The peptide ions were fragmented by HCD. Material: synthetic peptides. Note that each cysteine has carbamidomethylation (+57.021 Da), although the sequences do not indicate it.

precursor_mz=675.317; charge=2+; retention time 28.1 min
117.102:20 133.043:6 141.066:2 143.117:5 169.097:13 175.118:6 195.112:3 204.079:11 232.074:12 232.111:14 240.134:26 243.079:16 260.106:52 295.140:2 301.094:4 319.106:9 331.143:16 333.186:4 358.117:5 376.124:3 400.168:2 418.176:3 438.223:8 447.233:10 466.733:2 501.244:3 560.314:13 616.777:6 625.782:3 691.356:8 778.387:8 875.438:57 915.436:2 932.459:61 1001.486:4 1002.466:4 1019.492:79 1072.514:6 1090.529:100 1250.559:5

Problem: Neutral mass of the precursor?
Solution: A neutral mass of 1348.619 Da follows from (m/z − 1.00728) × 2.

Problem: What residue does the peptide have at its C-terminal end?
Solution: R, that is, arginine.

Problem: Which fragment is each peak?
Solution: y1 = 175.12; y3 = 333.19; y4 = 447.23; y5 = 560.31; y6 = 691.36; y7 = 778.39; y8 = 875.44; y8++ = 438.22; y9 = 932.46; y9++ = 466.73; y10 = 1019.49; y11 = 1090.53; y12 = 1250.56; y12++ = 625.78; b2 = 260.11; b3 = 331.14; b4 = 418.18; y9-NH3 = 915.44; y10-H2O = 1001.49; y10-NH3 = 1002.47; y10-H2O++ = 501.24; y11-H2O = 1072.51; y12-H2O++ = 616.78; b4-H2O = 400.17; a2 = 232.11; int CA-CO = 204.08; int CA = 232.07; int CAS-H2O = 301.09; int CAS = 319.11; int CASG = 376.12; Imm-C(cam) = 133.04

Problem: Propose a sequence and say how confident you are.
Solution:
1. VCASGPSMLNSAR [99%]

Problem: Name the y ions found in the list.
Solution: y1, y3, y4, y5, y6, y7, y8, y9, y10, y11 and y12.

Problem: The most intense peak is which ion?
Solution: m/z: 1090.529 | Ion: y11 | Description: the last 11 residues (ASGPSMLNSAR), charge 1+

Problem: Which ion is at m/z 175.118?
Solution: m/z 175.118 is y1: the last residue (R), charge 1+.